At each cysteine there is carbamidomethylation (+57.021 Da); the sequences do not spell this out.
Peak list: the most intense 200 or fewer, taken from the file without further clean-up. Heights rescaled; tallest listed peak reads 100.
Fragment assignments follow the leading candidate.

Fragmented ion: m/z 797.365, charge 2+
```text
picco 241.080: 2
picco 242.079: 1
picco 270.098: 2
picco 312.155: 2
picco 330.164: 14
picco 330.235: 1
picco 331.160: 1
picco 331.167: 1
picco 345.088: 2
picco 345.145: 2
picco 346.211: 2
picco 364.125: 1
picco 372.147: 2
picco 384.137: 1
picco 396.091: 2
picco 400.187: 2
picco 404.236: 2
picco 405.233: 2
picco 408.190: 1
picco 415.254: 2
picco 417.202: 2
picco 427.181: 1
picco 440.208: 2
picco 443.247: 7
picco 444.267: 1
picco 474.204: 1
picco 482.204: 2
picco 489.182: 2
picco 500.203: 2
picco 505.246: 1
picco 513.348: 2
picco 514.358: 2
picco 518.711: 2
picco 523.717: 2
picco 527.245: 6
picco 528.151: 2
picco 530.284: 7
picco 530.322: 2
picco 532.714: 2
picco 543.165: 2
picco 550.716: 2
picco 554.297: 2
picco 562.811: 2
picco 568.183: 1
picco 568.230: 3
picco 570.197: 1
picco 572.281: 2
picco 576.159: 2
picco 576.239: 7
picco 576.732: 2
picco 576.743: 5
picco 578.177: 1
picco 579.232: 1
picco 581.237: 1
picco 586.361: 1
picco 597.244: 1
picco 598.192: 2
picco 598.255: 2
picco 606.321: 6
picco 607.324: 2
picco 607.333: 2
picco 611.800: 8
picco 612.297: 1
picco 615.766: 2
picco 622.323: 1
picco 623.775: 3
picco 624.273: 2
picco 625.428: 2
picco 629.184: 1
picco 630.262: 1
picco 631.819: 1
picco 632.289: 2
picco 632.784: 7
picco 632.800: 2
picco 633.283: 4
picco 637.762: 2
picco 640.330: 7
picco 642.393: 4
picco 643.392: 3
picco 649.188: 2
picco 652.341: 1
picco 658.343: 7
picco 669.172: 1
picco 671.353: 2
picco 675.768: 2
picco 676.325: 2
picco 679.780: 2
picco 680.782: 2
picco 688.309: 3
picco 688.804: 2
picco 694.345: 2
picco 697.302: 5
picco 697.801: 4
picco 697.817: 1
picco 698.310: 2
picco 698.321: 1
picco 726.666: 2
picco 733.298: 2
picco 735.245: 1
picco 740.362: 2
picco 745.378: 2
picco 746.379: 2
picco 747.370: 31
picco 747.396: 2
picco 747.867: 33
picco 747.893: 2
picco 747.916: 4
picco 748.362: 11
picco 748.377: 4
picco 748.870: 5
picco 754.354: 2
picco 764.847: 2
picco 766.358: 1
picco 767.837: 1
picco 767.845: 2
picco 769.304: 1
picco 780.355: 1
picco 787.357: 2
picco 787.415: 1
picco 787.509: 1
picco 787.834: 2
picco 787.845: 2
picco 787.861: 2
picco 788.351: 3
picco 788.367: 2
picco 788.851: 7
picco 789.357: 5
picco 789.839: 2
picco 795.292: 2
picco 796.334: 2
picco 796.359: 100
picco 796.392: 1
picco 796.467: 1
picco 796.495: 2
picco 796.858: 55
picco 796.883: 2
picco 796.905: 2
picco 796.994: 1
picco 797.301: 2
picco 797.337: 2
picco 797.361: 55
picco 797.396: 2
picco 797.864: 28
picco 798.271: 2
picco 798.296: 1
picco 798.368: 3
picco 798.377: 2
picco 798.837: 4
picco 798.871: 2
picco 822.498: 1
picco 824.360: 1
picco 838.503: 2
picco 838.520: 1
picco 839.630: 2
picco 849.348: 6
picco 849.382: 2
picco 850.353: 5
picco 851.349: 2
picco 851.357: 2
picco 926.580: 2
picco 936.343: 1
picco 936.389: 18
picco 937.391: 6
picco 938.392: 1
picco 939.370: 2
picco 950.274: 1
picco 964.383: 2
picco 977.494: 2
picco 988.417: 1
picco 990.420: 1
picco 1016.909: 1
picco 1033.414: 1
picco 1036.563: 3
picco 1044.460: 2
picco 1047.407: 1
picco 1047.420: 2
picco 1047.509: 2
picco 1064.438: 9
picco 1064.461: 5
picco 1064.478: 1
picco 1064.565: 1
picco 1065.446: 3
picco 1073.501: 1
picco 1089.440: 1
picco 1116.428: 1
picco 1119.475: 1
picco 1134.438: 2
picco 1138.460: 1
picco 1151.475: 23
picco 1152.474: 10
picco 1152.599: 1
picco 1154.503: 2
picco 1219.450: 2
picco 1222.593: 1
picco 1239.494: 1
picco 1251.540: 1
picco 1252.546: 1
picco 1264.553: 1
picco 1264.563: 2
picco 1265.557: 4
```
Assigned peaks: 606.321 (y(5)+), 849.348 (y(6)+), 936.389 (y(7)+), 1064.438 (y(8)+), 532.714 (y(8)++), 1151.475 (y(9)+), 576.239 (y(9)++), 1264.563 (y(10)+), 632.784 (y(10)++), 697.302 (y(11)++), 330.164 (b(3)+), 443.247 (b(4)+), 530.284 (b(5)+), 658.343 (b(6)+), 745.378 (b(7)+), 988.417 (b(8)+), 1089.440 (b(9)+), 1047.420 (y(8)-NH3+), 523.717 (y(8)-H2O++), 1134.438 (y(9)-NH3+), 623.775 (y(10)-H2O++), 688.309 (y(11)-H2O++), 312.155 (b(3)-H2O+), 640.330 (b(6)-H2O+), 415.254 (a(4)+), 788.351 (precursor-H2O++), 788.851 (precursor-NH3++), 797.361 (precursor++), 331.160 (int. TTQ), 345.088 (int. Y(ph)T), 331.167 (b(3)+ isotope), 576.743 (y(9)++ isotope), 607.324 (y(5)+ isotope), 624.273 (y(10)-H2O++ isotope), 633.283 (y(10)++ isotope), 697.801 (y(11)++ isotope), 789.357 (precursor-NH3++ isotope), 797.864 (precursor++ isotope), 798.368 (precursor++ 2nd isotope), 798.871 (precursor++ 3rd isotope), 850.353 (y(6)+ isotope), 851.357 (y(6)+ 2nd isotope), 937.391 (y(7)+ isotope), 938.392 (y(7)+ 2nd isotope), 1152.474 (y(9)+ isotope)
Sequence: SLEISQSY(ph)TTTQR
Estimated probability: 99%
Modifications: phosphorylation on Y8; Intensity explained: 37%; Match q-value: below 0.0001; Order taken from the database: S1-L2, T10-R13

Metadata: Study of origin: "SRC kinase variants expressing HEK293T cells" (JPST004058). Taxonomy: Homo sapiens. The sample: strain: HEK293T; material: cell lysate; extract: TiO2 phosphopeptide enrichment. The enzyme used for digestion was trypsin.